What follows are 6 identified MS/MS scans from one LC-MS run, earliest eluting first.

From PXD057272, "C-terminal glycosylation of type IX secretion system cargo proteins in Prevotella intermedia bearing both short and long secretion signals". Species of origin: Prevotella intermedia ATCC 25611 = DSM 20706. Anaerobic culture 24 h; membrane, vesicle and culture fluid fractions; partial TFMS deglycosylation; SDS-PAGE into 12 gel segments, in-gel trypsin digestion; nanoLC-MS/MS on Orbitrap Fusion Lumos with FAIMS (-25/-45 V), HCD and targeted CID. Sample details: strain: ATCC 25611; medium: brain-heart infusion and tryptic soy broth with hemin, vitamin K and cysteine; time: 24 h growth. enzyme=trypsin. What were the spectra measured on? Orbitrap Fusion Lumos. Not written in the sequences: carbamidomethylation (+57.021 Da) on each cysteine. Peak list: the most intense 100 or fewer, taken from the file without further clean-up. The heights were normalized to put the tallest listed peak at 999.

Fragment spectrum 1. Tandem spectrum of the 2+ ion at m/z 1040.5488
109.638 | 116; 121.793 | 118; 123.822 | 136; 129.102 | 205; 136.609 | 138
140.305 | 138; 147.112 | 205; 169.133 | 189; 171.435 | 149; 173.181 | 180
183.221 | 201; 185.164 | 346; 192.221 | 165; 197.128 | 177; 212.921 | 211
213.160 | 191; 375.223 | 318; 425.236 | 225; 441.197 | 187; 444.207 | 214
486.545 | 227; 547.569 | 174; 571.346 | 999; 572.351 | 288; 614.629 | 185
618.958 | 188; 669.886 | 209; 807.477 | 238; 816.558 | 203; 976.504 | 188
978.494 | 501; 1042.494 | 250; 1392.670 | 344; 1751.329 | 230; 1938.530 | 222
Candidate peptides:
* IVENTTDAATEKHVPVVEK [90%]
PTMs: none
Annotation:
ion	m/z
y1	147.112
y3	375.223
y5	571.346
y7	807.477
b2	213.160
y1-H2O	129.102
b13-H2O	1392.670
a2	185.164
int(PVVE)	425.236
int(VENT)	444.207
y5 M+1	572.351

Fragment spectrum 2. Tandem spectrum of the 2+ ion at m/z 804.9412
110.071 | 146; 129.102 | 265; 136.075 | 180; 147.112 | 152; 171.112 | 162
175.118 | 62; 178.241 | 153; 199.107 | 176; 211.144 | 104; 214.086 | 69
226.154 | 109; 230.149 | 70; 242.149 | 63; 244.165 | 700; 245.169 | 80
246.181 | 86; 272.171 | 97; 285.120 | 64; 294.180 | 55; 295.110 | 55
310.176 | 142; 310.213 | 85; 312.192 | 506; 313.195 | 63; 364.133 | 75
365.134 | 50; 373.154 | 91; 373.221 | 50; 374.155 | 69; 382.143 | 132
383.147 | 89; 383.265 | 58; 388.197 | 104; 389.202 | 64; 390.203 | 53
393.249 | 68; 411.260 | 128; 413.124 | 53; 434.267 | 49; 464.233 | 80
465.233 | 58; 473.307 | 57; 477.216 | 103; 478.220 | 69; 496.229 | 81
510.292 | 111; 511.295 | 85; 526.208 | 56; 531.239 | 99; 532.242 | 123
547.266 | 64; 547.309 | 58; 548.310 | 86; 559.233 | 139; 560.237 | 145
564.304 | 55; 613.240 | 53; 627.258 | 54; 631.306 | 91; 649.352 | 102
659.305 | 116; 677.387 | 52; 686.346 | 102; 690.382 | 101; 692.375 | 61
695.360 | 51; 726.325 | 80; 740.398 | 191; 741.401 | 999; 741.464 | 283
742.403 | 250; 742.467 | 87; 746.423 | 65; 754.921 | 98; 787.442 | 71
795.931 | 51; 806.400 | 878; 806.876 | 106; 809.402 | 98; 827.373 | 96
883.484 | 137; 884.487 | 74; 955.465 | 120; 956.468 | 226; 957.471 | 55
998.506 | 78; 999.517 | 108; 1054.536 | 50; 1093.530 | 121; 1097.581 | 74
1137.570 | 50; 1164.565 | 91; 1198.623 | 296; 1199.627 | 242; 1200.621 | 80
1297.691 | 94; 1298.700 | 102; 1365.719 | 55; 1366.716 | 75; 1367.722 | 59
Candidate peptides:
* TPLVTVDHCLTKPK [99%]
PTMs: only the fixed ones
Annotation:
ion	m/z
y1	147.112
y2	244.165
y4	473.307
y6	746.423
y7	883.484
y8	998.506
y9	1097.581
y10	1198.623
y11	1297.691
y11^2	649.352
b2	199.107
b3	312.192
b4	411.260
b12	1365.719
y1-H2O	129.102
y2-H2O	226.154
b3-H2O	294.180
b4-H2O	393.249
a2	171.112
a4	383.265
p-H2O^2	795.931
int(PLV)	310.213
int(DHC)	413.124
int(DHCL)	526.208
H immonium	110.071
y2 M+1	245.169
b3 M+1	313.195
y7 M+1	884.487
y10 M+1	1199.627
y10 M+2	1200.621
y11 M+1	1298.700
b12 M+1	1366.716
b12 M+2	1367.722

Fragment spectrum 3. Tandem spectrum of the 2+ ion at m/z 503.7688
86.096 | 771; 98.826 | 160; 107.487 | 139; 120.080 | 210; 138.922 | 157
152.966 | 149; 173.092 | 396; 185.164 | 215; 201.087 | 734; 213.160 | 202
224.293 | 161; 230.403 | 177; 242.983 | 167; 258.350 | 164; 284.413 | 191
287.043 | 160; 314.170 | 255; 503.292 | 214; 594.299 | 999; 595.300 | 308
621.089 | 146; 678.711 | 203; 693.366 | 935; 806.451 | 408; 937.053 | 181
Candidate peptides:
* AEIVSFANR [90%]
PTMs: none
Annotation:
ion	m/z
y5	594.299
y6	693.366
y7	806.451
b2	201.087
b3	314.170
a2	173.092
int(IV-CO)	185.164
int(IV)	213.160
L/I immonium	86.096
F immonium	120.080
y5 M+1	595.300

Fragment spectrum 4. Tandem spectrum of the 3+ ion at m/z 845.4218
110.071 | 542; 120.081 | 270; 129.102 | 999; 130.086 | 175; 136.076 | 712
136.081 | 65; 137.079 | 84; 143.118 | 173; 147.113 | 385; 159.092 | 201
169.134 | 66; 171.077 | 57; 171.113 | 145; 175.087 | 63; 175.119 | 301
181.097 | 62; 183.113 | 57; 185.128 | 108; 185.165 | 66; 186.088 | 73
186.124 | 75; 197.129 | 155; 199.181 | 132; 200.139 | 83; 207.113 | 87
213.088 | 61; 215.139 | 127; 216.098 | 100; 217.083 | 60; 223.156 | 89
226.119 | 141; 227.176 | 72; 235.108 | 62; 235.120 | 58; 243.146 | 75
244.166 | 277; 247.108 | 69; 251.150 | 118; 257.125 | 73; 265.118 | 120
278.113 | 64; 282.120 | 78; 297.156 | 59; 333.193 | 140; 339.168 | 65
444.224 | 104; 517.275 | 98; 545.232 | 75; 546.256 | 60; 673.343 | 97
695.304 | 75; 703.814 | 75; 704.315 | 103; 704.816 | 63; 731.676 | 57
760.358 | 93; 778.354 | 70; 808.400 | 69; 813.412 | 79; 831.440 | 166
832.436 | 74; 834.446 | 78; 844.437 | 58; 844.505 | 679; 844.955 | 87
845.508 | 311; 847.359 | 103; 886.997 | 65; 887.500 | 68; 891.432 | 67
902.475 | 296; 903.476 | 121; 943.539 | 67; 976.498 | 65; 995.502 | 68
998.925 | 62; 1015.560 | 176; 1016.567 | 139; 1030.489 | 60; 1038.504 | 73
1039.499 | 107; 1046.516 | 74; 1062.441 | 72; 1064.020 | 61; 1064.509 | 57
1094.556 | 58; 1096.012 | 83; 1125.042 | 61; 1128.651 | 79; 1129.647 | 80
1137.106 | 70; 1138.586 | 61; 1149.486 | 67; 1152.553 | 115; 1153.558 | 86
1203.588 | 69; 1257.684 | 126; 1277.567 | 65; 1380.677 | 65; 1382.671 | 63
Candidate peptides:
* KNTSDWDSQSKEIIALQQEWK [99%]
PTMs: none
Annotation:
ion	m/z
y1	147.113
y2	333.193
y6	831.440
y7	902.475
y8	1015.560
y9	1128.651
y10	1257.684
y20^2	1203.588
b2	243.146
b5	546.256
b7	847.359
b9	1062.441
b10	1149.486
b11	1277.567
b12^2	703.814
b13^2	760.358
y1-H2O	129.102
y1-NH3	130.086
y3-H2O	444.224
b2-NH3	226.119
b4-H2O^2	207.113
b5-NH3^2	265.118
b12-NH3^2	695.304
W immonium	159.092
b12^2 M+1	704.315
b12^2 M+2	704.816
y6 M+1	832.436
y7 M+1	903.476
y8 M+1	1016.567
y9 M+1	1129.647

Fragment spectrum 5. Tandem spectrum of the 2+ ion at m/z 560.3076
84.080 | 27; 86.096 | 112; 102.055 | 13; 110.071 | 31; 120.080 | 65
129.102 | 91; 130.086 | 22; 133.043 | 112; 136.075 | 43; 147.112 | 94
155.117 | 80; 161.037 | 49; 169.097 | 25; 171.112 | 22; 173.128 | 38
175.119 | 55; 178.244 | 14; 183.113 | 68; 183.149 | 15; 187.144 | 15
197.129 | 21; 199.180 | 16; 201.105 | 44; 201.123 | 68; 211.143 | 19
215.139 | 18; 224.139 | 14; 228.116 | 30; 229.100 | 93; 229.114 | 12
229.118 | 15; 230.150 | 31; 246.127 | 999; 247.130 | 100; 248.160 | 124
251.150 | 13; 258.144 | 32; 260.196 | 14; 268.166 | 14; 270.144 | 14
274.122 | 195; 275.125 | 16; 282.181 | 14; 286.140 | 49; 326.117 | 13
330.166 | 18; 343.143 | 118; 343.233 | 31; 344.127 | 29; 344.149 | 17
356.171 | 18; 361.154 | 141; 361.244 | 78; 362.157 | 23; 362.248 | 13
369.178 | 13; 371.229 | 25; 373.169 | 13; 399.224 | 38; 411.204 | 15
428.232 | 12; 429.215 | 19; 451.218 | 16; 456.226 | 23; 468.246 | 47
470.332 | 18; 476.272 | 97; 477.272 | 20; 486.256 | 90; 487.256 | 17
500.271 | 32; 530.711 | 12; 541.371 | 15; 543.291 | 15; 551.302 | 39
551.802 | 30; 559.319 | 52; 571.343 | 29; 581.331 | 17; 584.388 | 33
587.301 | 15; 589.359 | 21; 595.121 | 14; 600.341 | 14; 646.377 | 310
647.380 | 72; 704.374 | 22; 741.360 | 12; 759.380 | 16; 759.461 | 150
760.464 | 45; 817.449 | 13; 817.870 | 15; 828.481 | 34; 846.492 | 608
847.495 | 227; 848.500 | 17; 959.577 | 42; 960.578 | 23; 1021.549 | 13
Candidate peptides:
* CLSLGIDITK [99%]
PTMs: only the fixed ones
Annotation:
ion	m/z
y1	147.112
y2	248.160
y3	361.244
y4	476.272
y5	589.359
y6	646.377
y7	759.461
y8	846.492
y9	959.577
b2	274.122
b3	361.154
y1-H2O	129.102
y1-NH3	130.086
y2-H2O	230.150
y3-H2O	343.233
y5-H2O	571.343
y7-H2O^2	371.229
y8-H2O	828.481
b3-H2O	343.143
b4-H2O	456.226
b7-H2O	741.360
a1	133.043
a2	246.127
p-H2O^2	551.302
int(LG)	171.112
int(LS-CO)	173.128
int(LS-H2O)	183.113
int(IT-CO)	187.144
int(IT-H2O)	197.129
int(LS)	201.123
int(IT)	215.139
int(ID)	229.118
int(SLG)	258.144
int(GID)	286.140
int(DIT)	330.166
int(LGID)	399.224
K-NH3 immonium	84.080
L/I immonium	86.096
a2 M+1	247.130
b2 M+1	275.125
b3-H2O M+1	344.149
b3 M+1	362.157
y3 M+1	362.248
y4 M+1	477.272
p-H2O^2 M+1	551.802
y6 M+1	647.380
y7 M+1	760.464
y8 M+1	847.495
y8 M+2	848.500
y9 M+1	960.578

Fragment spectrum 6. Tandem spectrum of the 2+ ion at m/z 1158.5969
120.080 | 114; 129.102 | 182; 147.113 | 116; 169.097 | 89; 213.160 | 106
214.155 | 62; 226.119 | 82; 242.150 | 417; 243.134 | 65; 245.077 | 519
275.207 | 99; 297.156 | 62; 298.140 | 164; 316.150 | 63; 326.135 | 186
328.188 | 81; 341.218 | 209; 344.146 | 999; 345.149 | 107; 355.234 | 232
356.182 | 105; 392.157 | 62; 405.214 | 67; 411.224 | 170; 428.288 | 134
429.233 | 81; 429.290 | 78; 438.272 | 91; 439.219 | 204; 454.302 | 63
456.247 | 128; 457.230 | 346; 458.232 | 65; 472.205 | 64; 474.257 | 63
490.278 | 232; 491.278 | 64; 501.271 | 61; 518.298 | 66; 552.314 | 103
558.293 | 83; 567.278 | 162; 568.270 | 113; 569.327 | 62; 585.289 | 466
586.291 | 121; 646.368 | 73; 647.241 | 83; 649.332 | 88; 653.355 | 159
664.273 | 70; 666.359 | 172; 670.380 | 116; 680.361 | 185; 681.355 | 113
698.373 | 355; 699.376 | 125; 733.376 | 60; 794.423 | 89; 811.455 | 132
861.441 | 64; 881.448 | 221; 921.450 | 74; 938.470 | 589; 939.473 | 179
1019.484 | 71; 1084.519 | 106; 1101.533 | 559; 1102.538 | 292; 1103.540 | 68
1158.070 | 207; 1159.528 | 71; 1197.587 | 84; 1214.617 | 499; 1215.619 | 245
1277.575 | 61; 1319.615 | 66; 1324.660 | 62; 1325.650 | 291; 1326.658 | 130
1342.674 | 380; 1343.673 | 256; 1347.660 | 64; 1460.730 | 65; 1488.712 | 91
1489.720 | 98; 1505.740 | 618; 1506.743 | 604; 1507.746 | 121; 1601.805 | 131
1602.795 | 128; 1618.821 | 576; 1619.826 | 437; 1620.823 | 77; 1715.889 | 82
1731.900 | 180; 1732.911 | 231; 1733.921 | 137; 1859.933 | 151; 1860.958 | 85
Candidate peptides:
* EDVLQILYQLYGSQNNYKK [99%]
PTMs: none
Annotation:
ion	m/z
y1	147.113
y2	275.207
y3	438.272
y4	552.314
y5	666.359
y6	794.423
y7	881.448
y8	938.470
y9	1101.533
y10	1214.617
y11	1342.674
y12	1505.740
y13	1618.821
y14	1731.900
b2	245.077
b3	344.146
b4	457.230
b5	585.289
b6	698.373
b7	811.455
y1-H2O	129.102
y5-NH3	649.332
y8-NH3	921.450
y10-NH3	1197.587
y11-H2O	1324.660
y11-NH3	1325.650
y12-NH3	1488.712
y13-NH3	1601.805
b3-H2O	326.135
b4-H2O	439.219
b5-H2O	567.278
b6-H2O	680.361
a3	316.150
a4	429.233
a6	670.380
int(VL)	213.160
int(LQ-CO)	214.155
int(LQ)	242.150
int(DVL)	328.188
int(VLQ)	341.218
int(LQI)	355.234
int(NNY)	392.157
int(LYQ)	405.214
int(VLQI)	454.302
int(DVLQ)	456.247
int(QILY)	518.298
b3 M+1	345.149
b4 M+1	458.232
b5 M+1	586.291
b6 M+1	699.376
y8 M+1	939.473
y9 M+1	1102.538
y9 M+2	1103.540
y10 M+1	1215.619
y11-NH3 M+1	1326.658
y11 M+1	1343.673
y12-NH3 M+1	1489.720
y12 M+1	1506.743
y12 M+2	1507.746
y13-NH3 M+1	1602.795
y13 M+1	1619.826
y13 M+2	1620.823
y14 M+1	1732.911
y14 M+2	1733.921